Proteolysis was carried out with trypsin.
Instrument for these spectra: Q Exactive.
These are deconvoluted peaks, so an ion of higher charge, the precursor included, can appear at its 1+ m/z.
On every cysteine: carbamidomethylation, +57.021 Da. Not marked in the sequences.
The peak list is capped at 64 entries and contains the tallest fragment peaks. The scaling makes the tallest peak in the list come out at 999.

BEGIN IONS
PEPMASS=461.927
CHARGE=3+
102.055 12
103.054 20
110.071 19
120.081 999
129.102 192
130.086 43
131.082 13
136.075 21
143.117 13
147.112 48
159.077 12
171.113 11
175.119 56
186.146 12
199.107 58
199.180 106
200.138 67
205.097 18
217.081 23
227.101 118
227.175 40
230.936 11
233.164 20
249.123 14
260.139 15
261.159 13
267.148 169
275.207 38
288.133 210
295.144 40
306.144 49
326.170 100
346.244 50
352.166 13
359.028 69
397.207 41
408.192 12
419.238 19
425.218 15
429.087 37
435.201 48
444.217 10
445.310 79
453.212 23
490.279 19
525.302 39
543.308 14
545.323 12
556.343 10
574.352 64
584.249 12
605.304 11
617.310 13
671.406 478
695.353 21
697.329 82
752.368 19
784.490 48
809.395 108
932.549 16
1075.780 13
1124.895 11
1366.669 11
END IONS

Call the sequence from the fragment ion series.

The precursor's neutral mass is 1382.759 Da, given m/z 461.927 and charge 3+.

y series, C-terminal end first, starting from the mass of water plus a proton (19.018):
y1 147.112: +128.094 = K
y2 275.207: +128.095 = K
y3 346.244: +71.037 = A
y4 445.310: +99.066 = V
y5 574.352: +129.042 = E
y6 671.406: +97.054 = P
y7 784.490: +113.084 = L/I
Taking the last y ion from MH+ leaves 599.28 = a gap, left open

b ladder from the N-terminus, baseline proton = 1.007:
b2 295.144: +294.137 = a mass that would fit F + F
b3 352.166: +57.022 = G
b4 453.212: +101.046 = T

From b 453.212, y 784.490 and the neutral mass: 147.07 = F

Sequence with mass gaps: [294.137]GTFLPEVAKK. L stands for leucine or isoleucine, which have the same mass.

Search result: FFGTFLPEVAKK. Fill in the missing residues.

294.137: FF, 294.137 by calculation
Peptide mass: 1382.760 Da (calculated).

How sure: confident, 99%
Peaks accounted for:
147.112 → y1
275.207 → y2
346.244 → y3
445.310 → y4
574.352 → y5
671.406 → y6
784.490 → y7
545.323 → y10++
295.144 → b2
352.166 → b3
453.212 → b4
129.102 → y1-H2O
130.086 → y1-NH3
556.343 → y5-H2O
435.201 → b4-H2O
695.353 → b6-H2O
267.148 → a2
425.218 → a4
131.082 → internal-GT-CO
143.117 → internal-VA-CO
159.077 → internal-GT
171.113 → internal-VA
199.107 → internal-PE-CO
200.138 → internal-AK
205.097 → internal-FG
227.101 → internal-PE
233.164 → internal-FL-CO
249.123 → internal-TF
261.159 → internal-FL
288.133 → internal-FGT-H2O
306.144 → internal-FGT
326.170 → internal-PEV
397.207 → internal-PEVA
525.302 → internal-PEVAK
102.055 → Imm-E
120.081 → Imm-F